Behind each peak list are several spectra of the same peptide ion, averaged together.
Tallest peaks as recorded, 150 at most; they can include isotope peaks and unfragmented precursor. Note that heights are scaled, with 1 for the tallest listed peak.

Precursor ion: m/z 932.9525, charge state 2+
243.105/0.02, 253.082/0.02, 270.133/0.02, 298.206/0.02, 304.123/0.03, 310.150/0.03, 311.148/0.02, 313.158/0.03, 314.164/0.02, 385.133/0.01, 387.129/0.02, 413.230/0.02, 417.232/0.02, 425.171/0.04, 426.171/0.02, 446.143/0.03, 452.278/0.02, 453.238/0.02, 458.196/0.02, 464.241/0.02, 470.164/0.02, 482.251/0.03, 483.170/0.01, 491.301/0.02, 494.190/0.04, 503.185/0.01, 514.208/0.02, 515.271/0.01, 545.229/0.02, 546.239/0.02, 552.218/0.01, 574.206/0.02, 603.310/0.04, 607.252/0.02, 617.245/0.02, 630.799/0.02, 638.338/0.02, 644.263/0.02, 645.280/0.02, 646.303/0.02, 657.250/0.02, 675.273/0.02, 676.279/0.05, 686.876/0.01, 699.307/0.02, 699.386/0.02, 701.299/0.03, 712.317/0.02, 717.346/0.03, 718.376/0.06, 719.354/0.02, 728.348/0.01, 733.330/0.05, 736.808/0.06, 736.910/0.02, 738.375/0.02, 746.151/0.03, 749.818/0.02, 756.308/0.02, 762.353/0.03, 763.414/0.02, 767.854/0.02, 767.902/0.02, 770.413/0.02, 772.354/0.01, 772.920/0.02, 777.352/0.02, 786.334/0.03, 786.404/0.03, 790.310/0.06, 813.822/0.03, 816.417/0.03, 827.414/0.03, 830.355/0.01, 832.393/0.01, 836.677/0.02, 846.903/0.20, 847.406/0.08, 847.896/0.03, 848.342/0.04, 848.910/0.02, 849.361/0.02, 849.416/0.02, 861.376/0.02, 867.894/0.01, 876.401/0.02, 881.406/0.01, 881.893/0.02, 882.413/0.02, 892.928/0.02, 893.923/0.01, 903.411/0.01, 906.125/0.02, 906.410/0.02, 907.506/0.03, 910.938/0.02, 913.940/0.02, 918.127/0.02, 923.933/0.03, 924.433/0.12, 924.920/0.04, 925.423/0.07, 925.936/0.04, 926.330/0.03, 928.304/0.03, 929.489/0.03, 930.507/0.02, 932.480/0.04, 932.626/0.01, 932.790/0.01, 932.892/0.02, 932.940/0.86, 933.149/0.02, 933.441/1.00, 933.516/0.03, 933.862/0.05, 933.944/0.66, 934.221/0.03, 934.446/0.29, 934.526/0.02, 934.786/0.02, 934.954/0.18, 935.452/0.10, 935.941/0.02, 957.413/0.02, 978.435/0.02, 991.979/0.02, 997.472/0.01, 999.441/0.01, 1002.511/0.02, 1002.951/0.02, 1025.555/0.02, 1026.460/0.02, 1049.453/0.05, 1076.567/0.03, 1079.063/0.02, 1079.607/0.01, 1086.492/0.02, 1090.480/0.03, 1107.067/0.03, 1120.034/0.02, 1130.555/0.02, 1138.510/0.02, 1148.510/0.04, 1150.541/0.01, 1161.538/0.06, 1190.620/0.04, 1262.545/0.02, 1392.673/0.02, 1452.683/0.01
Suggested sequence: TAHDSYNFLVNWLER
P(correct): 0.99
Modified residues: none
Chemical formula: C85H121N23O25
Theoretical neutral mass: 1863.8904 Da
Backbone bonds with an ion: 11 of 14
Order not fixed by the main ion series: S5-Y6, L13-R15
Explained peaks:
310.150	b3+
417.232	y3+
425.171	b4+
426.171	b4+ 13C
494.190	b5-H2O+
503.185	int(HDSY)
603.310	y4+
657.250	b6-H2O+
675.273	b6+
712.317	y11-NH3++
717.346	y5+
772.354	b13-H2O++
816.417	y6+
846.903	y13++
847.406	y13++ 13C
847.896	y13++ 13C2
882.413	y14++
923.933	precursor-H2O++
924.433	precursor-NH3++
924.920	precursor-NH3++ 13C
925.423	precursor-NH3++ 13C2
925.936	precursor-NH3++ 13C3
929.489	y7+
930.507	y7+ 13C
932.940	precursor++
933.441	precursor++ 13C
933.944	precursor++ 13C2
934.446	precursor++ 13C3
1049.453	b9+
1076.567	y8+
1148.510	b10+
1190.620	y9+
1262.545	b11+

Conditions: Sample species: Zea mays. The fragmentation method was CID.